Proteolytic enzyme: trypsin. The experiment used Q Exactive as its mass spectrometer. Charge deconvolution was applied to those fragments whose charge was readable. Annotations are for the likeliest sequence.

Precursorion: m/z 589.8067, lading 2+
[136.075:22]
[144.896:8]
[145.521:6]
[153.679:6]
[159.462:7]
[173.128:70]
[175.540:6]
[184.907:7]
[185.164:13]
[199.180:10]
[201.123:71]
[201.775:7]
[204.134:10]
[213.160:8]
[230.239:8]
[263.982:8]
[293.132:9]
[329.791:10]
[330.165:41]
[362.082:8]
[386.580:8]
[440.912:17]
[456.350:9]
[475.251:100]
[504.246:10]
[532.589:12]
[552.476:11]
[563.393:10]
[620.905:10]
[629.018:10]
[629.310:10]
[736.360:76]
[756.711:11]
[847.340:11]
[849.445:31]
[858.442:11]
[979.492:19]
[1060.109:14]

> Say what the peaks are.
a2 at 173.128, b2 at 201.123, y2 at 204.134, b3 at 330.165, y5 at 475.251, EIFN internal at 504.246, y7 at 736.360, y8 at 849.445

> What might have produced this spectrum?
#1 SLEIFNPSSGK: 99%

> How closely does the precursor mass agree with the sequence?
The calculated value is m/z 589.8062, and the resulting error is +0.8 ppm.